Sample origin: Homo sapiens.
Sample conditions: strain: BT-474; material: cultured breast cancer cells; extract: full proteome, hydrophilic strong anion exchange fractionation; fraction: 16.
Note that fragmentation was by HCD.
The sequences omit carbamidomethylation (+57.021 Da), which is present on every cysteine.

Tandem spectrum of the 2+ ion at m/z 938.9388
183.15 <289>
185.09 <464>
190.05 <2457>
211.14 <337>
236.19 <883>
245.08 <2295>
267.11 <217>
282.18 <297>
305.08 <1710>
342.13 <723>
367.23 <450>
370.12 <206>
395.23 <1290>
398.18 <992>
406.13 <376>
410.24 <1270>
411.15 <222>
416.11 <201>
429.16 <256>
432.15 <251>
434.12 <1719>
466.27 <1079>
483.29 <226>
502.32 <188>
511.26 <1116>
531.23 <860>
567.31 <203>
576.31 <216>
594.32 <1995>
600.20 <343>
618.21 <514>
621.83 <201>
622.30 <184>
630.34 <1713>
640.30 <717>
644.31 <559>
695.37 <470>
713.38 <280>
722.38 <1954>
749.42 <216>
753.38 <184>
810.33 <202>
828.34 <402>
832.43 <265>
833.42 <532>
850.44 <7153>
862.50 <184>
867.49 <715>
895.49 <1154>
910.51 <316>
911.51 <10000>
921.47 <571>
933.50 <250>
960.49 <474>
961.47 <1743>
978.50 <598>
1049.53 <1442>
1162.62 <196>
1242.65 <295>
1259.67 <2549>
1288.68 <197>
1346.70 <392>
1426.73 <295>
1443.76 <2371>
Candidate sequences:
#1 [Acetyl]-M[Oxidation]DEPSPLAQPLELNQH	99%
Modifications: acetylation on the N-terminus and oxidation on M1; Calculated monoisotopic mass: 1875.8673 Da; Mass error: -2.3 ppm; Share of listed intensity explained: 72%; Cleavages seen: 13 of 15; From protein: Acetyl-CoA carboxylase 1 (ACACA, Q13085); Position in protein: 1-16
Peak labels:
ion	m/z
int PL-CO	183.15
int PS	185.09
b1+	190.05
int PL	211.14
int DE	245.08
y2-NH3+	267.11
int PLA	282.18
b2+	305.08
int DEP	342.13
b3-CH4SO+	370.12
int PSPL	395.23
y3+	398.18
a3+	406.13
int PLAQ	410.24
b3-H2O+	416.11
int DEPS	429.16
b3+	434.12
int PSPLA	466.27
y4+	511.26
int PLELN	567.31
int PSPLAQ	594.32
b5-H2O+	600.20
b5+	618.21
y11-NH3++	621.83
y5-H2O+	622.30
y11++	630.34
y5+	640.30
int PLELNQ	695.37
y13-H2O++	713.38
y13++	722.38
y6+	753.38
b7-H2O+	810.33
b7+	828.34
y7-H2O+	832.43
y7-NH3+	833.42
y7+	850.44
y8-H2O+	960.49
y8-NH3+	961.47
y8+	978.50
y9+	1049.53
y10+	1162.62
y11-NH3+	1242.65
y11+	1259.67
y12+	1346.70
y13-NH3+	1426.73
y13+	1443.76